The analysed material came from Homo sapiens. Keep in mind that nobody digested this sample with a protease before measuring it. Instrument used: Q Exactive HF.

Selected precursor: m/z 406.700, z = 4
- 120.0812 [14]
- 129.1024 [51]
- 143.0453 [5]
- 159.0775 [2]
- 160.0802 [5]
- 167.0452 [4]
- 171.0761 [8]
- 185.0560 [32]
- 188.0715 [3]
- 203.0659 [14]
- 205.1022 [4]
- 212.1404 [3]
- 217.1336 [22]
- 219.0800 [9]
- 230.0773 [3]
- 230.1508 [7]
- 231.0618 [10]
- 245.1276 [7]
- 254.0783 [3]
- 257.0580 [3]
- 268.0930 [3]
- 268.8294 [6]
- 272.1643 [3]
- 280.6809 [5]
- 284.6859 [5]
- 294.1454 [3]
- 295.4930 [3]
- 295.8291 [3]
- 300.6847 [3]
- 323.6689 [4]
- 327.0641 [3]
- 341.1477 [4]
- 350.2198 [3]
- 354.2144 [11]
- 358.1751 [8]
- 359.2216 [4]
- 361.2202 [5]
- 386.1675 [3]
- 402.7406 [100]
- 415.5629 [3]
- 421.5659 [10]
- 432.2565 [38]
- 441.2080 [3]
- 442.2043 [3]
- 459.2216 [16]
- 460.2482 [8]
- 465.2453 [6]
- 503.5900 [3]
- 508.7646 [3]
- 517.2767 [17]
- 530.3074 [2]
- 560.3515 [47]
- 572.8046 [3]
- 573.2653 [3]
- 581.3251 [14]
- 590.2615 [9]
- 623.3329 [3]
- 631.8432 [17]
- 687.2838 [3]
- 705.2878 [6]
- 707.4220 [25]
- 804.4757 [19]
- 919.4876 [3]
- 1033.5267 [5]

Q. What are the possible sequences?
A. DDMTKNDPFKARVS
Estimated confidence: near certain, 99%

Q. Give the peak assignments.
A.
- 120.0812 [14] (F immonium)
- 129.1024 [51] (?)
- 143.0453 [5] (?)
- 159.0775 [2] (?)
- 160.0802 [5] (?)
- 167.0452 [4] (?)
- 171.0761 [8] (?)
- 185.0560 [32] (?)
- 188.0715 [3] (?)
- 203.0659 [14] (a(2)+)
- 205.1022 [4] (?)
- 212.1404 [3] (int TK-H2O)
- 217.1336 [22] (int PF-CO)
- 219.0800 [9] (?)
- 230.0773 [3] (int ND)
- 230.1508 [7] (int TK)
- 231.0618 [10] (b(2)+)
- 245.1276 [7] (int PF)
- 254.0783 [3] (?)
- 257.0580 [3] (?)
- 268.0930 [3] (?)
- 268.8294 [6] (y(7)+++)
- 272.1643 [3] (y(5)-NH3++)
- 280.6809 [5] (y(5)++)
- 284.6859 [5] (?)
- 294.1454 [3] (?)
- 295.4930 [3] (?)
- 295.8291 [3] (?)
- 300.6847 [3] (?)
- 323.6689 [4] (?)
- 327.0641 [3] (?)
- 341.1477 [4] (?)
- 350.2198 [3] (?)
- 354.2144 [11] (y(6)++)
- 358.1751 [8] (int KND)
- 359.2216 [4] (?)
- 361.2202 [5] (y(3)+)
- 386.1675 [3] (?)
- 402.7406 [100] (y(7)++)
- 415.5629 [3] (?)
- 421.5659 [10] (y(11)+++)
- 432.2565 [38] (y(4)+)
- 441.2080 [3] (?)
- 442.2043 [3] (?)
- 459.2216 [16] (int TKND)
- 460.2482 [8] (y(8)++)
- 465.2453 [6] (y(12)+++)
- 503.5900 [3] (y(13)+++)
- 508.7646 [3] (y(9)-NH3++)
- 517.2767 [17] (y(9)++)
- 530.3074 [2] (?)
- 560.3515 [47] (y(5)+)
- 572.8046 [3] (y(10)-NH3++)
- 573.2653 [3] (?)
- 581.3251 [14] (y(10)++)
- 590.2615 [9] (?)
- 623.3329 [3] (y(11)-NH3++)
- 631.8432 [17] (y(11)++)
- 687.2838 [3] (b(6)-H2O+)
- 705.2878 [6] (b(6)+)
- 707.4220 [25] (y(6)+)
- 804.4757 [19] (y(7)+)
- 919.4876 [3] (?)
- 1033.5267 [5] (?)

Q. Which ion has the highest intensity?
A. m/z 402.7406 corresponds to y(7)++, i.e. the last 7 residues (PFKARVS), charge 2+.

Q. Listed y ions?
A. y3, y4, y5, y6, y7, y8, y9, y10, y11, y12 and y13.

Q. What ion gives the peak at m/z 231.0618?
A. m/z: 231.0618 | Ion: b(2)+ | Description: the first 2 residues (DD), charge 1+